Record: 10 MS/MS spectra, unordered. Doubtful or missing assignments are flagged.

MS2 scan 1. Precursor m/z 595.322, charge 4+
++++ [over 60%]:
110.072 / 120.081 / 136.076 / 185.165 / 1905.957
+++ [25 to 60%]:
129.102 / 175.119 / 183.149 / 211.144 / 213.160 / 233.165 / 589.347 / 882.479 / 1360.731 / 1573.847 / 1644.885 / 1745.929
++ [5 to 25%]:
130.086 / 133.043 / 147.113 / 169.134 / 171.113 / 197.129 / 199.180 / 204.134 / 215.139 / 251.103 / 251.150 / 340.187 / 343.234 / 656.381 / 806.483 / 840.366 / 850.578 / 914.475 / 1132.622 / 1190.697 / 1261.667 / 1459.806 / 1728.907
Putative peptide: VLFIC[Carbamidomethyl]TANVVEHIPEPLRDR (firm)
Explained intensity: 64% | Backbone bonds with an ion: 12 of 19 | Residues the ladder does not order: V1-L2, F3-I4, H12-I13, P14-E15, P16-D19
Ion assignments: Imm-H (110.07), Imm-F (120.08), Imm-C(cam) (133.04), y(1) (175.12), IP-CO internal (183.15), a(2) (185.17), IP internal (211.14), b(2) (213.16), HI internal (251.15), IPE internal (340.19), y(5) (656.38), y(7) (882.48), y(9) (1132.62), y(10) (1261.67), y(11) (1360.73), y(12) (1459.81), y(13) (1573.85), y(14) (1644.89), y(15)-NH3 (1728.91), y(15) (1745.93), y(16) (1905.96)

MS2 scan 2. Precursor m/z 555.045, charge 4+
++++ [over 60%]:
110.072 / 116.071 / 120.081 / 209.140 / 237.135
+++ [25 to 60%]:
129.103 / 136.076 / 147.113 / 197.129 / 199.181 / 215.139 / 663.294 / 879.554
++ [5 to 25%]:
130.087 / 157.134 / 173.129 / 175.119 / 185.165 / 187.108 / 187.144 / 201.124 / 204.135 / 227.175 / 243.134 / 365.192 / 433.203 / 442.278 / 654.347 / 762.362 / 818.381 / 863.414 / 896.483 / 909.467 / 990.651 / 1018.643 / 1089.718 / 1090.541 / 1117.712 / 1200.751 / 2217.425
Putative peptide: ELEQHAQFLLVNFNHIHK (tentative)
Ion assignments: Imm-H (110.07), Imm-F (120.08), y(1)-H2O (129.10), y(1)-NH3 (130.09), y(1) (147.11), a(2) (215.14), b(2) (243.13), NHI internal (365.19), b(7)-H2O (818.38), y(7) (909.47)

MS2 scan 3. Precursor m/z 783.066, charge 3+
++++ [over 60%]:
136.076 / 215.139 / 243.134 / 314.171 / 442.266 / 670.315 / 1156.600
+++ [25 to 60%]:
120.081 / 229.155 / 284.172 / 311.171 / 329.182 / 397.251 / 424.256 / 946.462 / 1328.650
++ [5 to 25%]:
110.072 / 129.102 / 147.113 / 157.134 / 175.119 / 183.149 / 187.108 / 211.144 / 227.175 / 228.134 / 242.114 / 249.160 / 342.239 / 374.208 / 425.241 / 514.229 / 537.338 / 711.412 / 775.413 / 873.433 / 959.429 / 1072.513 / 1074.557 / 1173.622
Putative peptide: LEAITSAFSVGDPLYIGVDDHK (good)
Explained intensity: 58% | Backbone bonds with an ion: 9 of 21 | Residues the ladder does not order: L1-E2, I4-V10, G11-D12, P13-L14, Y15-I16, G17-V18
Ion assignments: Imm-H (110.07), Imm-F (120.08), y(1)-H2O (129.10), Imm-Y (136.08), y(1) (147.11), PL-CO internal (183.15), SV internal (187.11), PL internal (211.14), a(2) (215.14), b(2) (243.13), y(2) (284.17), b(3) (314.17), PLY internal (374.21), y(4) (514.23), y(6) (670.32), y(8) (946.46), y(10) (1156.60), y(12) (1328.65)

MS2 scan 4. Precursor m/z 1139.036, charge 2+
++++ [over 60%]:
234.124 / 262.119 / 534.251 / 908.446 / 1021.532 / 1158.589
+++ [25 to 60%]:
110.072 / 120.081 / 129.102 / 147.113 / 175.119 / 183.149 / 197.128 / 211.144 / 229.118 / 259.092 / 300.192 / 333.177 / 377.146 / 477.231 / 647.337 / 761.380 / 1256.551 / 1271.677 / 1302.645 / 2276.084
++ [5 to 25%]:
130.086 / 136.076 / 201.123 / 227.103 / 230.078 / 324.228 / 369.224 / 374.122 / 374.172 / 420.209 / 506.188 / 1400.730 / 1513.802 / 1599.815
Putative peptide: NFDEEELELHLFNLGGSGEK (firm)
Explained intensity: 70% | Backbone bonds with an ion: 16 of 19 | Residues the ladder does not order: N1-F2, G18-E19
Ion assignments: Imm-H (110.07), Imm-F (120.08), y(1)-H2O (129.10), y(1)-NH3 (130.09), y(1) (147.11), a(2) (234.12), EE internal (259.09), b(2) (262.12), y(3) (333.18), DEE internal (374.12), b(3) (377.15), y(4) (420.21), y(5) (477.23), b(4) (506.19), y(6) (534.25), y(7) (647.34), y(8) (761.38), y(9) (908.45), y(10) (1021.53), y(11) (1158.59), b(10) (1256.55), y(12) (1271.68), y(13) (1400.73), y(14) (1513.80)

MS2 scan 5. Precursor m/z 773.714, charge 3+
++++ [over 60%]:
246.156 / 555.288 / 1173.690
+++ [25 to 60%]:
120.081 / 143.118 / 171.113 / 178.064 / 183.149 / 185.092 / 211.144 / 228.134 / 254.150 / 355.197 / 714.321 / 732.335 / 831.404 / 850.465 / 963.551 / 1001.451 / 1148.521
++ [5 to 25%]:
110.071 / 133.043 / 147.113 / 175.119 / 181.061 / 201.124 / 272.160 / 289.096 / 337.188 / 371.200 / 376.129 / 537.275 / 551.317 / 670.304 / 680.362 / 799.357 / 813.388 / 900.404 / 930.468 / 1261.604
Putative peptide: C[Carbamidomethyl]QSLATAVVQLFTTEDPSHSK (firm)
Explained intensity: 63% | Backbone bonds with an ion: 13 of 20 | Protein: Actin nucleation-promoting factor WASL (LOC118262439, A0A9R0CUK9) | Position in protein: 28-48 | Species: Spodoptera frugiperda | Residues the ladder does not order: C1-Q2, L4-A7, E15-D16, P17-S18, H19-S20
Ion assignments: Imm-H (110.07), Imm-F (120.08), a(1) (133.04), AV-CO internal (143.12), y(1) (147.11), AV internal (171.11), PS internal (185.09), SL internal (201.12), VQ internal (228.13), SLA-H2O internal (254.15), SLA internal (272.16), b(2) (289.10), y(3) (371.20), b(3) (376.13), y(5)-H2O (537.28), y(5) (555.29), b(7)-H2O (714.32), b(7) (732.34), y(7) (799.36), b(8)-H2O (813.39), b(8) (831.40), y(8) (900.40), b(9) (930.47), y(9) (1001.45), y(10) (1148.52), y(11) (1261.60)

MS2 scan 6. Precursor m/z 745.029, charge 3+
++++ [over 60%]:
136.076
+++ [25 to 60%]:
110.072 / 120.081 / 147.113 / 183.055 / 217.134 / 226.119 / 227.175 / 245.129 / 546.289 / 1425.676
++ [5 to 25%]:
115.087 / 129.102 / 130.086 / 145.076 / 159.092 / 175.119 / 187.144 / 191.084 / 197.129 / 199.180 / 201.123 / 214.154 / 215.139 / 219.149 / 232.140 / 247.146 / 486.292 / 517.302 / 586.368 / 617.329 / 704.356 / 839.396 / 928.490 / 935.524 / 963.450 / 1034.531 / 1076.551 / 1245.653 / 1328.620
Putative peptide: LTYPFWPHDIC[Carbamidomethyl]VSAPTGSGK (good)
Explained intensity: 62% | Backbone bonds with an ion: 9 of 19 | Residues the ladder does not order: L1-T2, Y3-W6, H8-D9, C11-V12, P15-G19
Ion assignments: Imm-H (110.07), Imm-F (120.08), y(1)-H2O (129.10), y(1)-NH3 (130.09), Imm-Y (136.08), y(1) (147.11), Imm-W (159.09), a(2) (187.14), b(2)-H2O (197.13), b(2) (215.14), PF-CO internal (217.13), PF internal (245.13), y(6) (546.29), y(7) (617.33), y(8) (704.36), y(10) (963.45), y(11) (1076.55), y(13) (1328.62), y(14) (1425.68)

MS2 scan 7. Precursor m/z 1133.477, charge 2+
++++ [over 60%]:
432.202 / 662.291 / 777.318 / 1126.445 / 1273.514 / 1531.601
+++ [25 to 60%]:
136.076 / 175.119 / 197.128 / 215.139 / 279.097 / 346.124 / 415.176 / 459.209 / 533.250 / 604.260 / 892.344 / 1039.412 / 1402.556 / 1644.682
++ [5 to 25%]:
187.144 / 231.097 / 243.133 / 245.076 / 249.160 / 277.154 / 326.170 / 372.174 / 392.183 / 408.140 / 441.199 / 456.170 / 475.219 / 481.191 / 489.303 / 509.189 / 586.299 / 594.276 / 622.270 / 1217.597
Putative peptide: LTEDYLEEFSFDDETPC[Carbamidomethyl]R (firm)
Explained intensity: 93% | Backbone bonds with an ion: 14 of 17 | Protein: Uncharacterized protein LOC118270606 (LOC118270606, A0A9R0D6Q2) | Position in protein: 768-785 | Species: Spodoptera frugiperda | Residues the ladder does not order: L1-T2, E3-D4, P16-C17
Ion assignments: Imm-Y (136.08), y(1) (175.12), a(2) (187.14), b(2)-H2O (197.13), b(2) (215.14), TE internal (231.10), LE internal (243.13), ED internal (245.08), YL-CO internal (249.16), YL internal (277.15), DY internal (279.10), b(3)-H2O (326.17), TED internal (346.12), LEE internal (372.17), DYL internal (392.18), EDY internal (408.14), y(3)-NH3 (415.18), y(3) (432.20), b(4)-H2O (441.20), b(4) (459.21), TEDY internal (509.19), y(4) (533.25), a(5) (594.28), b(5)-H2O (604.26), b(5) (622.27), y(5) (662.29), y(6) (777.32), y(7) (892.34), y(8) (1039.41), y(9) (1126.45), y(10) (1273.51), y(11) (1402.56), y(12) (1531.60), y(13) (1644.68)

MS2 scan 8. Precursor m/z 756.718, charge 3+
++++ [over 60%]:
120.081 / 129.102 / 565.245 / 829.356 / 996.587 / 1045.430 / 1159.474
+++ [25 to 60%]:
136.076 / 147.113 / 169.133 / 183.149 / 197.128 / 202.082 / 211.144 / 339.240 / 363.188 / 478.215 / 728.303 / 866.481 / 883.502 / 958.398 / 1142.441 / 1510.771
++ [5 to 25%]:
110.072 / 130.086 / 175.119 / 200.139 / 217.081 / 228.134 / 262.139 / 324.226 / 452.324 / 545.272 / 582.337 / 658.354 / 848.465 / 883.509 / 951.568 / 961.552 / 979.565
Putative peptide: IPLKPVFSNINSETYSDSEK (firm)
Explained intensity: 84% | Backbone bonds with an ion: 13 of 19 | Residues the ladder does not order: I1-P2, P5-N9, S18-E19
Ion assignments: Imm-F (120.08), y(1)-H2O (129.10), y(1)-NH3 (130.09), Imm-Y (136.08), y(1) (147.11), PV-CO internal (169.13), a(2) (183.15), PV internal (197.13), NI-CO internal (200.14), SN internal (202.08), b(2) (211.14), SE internal (217.08), NI internal (228.13), b(3) (324.23), PLK internal (339.24), y(3) (363.19), b(4) (452.32), y(4) (478.22), PVFSN internal (545.27), y(5) (565.25), PVFSNI internal (658.35), y(6) (728.30), y(7) (829.36), y(8) (958.40), b(9)-NH3 (979.57), b(9) (996.59), y(9) (1045.43), y(10)-NH3 (1142.44), y(10) (1159.47)

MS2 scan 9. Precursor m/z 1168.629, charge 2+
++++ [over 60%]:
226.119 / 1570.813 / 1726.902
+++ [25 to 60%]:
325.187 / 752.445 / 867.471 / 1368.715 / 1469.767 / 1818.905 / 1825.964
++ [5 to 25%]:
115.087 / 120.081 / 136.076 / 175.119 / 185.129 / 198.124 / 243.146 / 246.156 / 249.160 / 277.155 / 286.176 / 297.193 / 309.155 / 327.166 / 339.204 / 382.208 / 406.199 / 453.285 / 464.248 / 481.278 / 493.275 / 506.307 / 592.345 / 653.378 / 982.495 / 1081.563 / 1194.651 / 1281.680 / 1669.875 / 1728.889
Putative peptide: LATPQVGVTTSSLVDDVFFIAR (firm)
Explained intensity: 81% | Backbone bonds with an ion: 17 of 21 | Residues the ladder does not order: L1-A2, P4-Q5, F19-I20
Ion assignments: Imm-F (120.08), y(1) (175.12), b(2) (185.13), PQ-CO internal (198.12), PQ internal (226.12), y(2) (246.16), b(3) (286.18), TPQ-H2O internal (309.16), PQV internal (325.19), TPQ internal (327.17), PQVG internal (382.21), PQVGV internal (481.28), b(5)-H2O (493.28), y(4) (506.31), b(6)-H2O (592.35), y(5) (653.38), y(6) (752.45), y(7) (867.47), y(8) (982.50), y(9) (1081.56), y(10) (1194.65), y(11) (1281.68), y(12) (1368.72), y(14) (1570.81), y(15) (1669.88), y(16) (1726.90), y(17) (1825.96)

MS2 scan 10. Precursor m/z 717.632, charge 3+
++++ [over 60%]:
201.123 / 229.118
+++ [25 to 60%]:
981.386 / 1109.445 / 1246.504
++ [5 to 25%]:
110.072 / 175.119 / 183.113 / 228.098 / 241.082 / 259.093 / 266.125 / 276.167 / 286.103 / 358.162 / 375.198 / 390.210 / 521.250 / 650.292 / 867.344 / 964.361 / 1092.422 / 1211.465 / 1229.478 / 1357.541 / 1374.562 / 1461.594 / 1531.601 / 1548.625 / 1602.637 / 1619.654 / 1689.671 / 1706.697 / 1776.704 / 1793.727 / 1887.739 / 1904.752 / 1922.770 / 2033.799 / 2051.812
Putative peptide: VEESSASSQHQNGC[Carbamidomethyl]EMNTR (firm)
Explained intensity: 94% | Backbone bonds with an ion: 17 of 18 | Protein: SFRICE_003544 (LOC118265403, A0A2H1V6R5) | Position in protein: 7-25 | Species: Spodoptera frugiperda | Residues the ladder does not order: G13-C14
Ion assignments: Imm-H (110.07), y(1) (175.12), a(2) (201.12), b(2) (229.12), EE-H2O internal (241.08), EE internal (259.09), QH internal (266.13), y(2) (276.17), b(3) (358.16), y(3) (390.21), y(4) (521.25), y(5) (650.29), y(7) (867.34), y(8)-NH3 (964.36), y(8) (981.39), y(9)-NH3 (1092.42), y(9) (1109.45), y(10)-NH3 (1229.48), y(10) (1246.50), y(11)-NH3 (1357.54), y(11) (1374.56), y(12) (1461.59), y(13)-NH3 (1531.60), y(13) (1548.63), y(14)-NH3 (1602.64), y(14) (1619.65), y(15)-NH3 (1689.67), y(15) (1706.70), y(16)-NH3 (1776.70), y(16) (1793.73), y(17)-H2O (1904.75), y(17) (1922.77), y(18)-H2O (2033.80), y(18) (2051.81)

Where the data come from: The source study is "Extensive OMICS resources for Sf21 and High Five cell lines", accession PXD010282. The study covers Spodoptera frugiperda and Trichoplusia ni. The digest was prepared with trypsin. The peak lists were processed by MaxQuant, which moves fragments of known charge to their 1+ m/z.